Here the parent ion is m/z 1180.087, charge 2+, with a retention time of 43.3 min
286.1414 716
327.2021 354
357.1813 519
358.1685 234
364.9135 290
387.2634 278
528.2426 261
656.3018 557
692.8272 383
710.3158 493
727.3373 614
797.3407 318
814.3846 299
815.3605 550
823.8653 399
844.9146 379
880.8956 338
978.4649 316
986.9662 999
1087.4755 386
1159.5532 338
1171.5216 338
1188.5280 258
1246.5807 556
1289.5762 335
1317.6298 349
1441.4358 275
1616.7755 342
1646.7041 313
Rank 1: DVAAGNQASGDTTTLEDLNVLAAL (0.90)
Formula: C98H163N27O40
Monoisotopic mass: 2358.1551 Da
Share of listed intensity explained: 45%
Precursor neutral mass: 2358.159 Da
Order taken from the database: D1-A3, G5-N6, G10-T12, L15-D17, L18-V20, L21-L24
Peak annotations: b3 (286.1414); b4 (357.1813); y4 (387.2634); b6 (528.2426); b7 (656.3018); b8-NH3 (710.3158); b8 (727.3373); b9-NH3 (797.3407); b9 (814.3846); b12 (1087.4755); b13 (1188.5280); b14 (1289.5762); b17 (1646.7041)

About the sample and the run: Sample organism: Myxococcus xanthus DK 1622. Sample details: strain: DK1622 background; material: cells. The digesting enzyme was trypsin. Which instrument and fragmentation? Orbitrap Exploris 480 and HCD.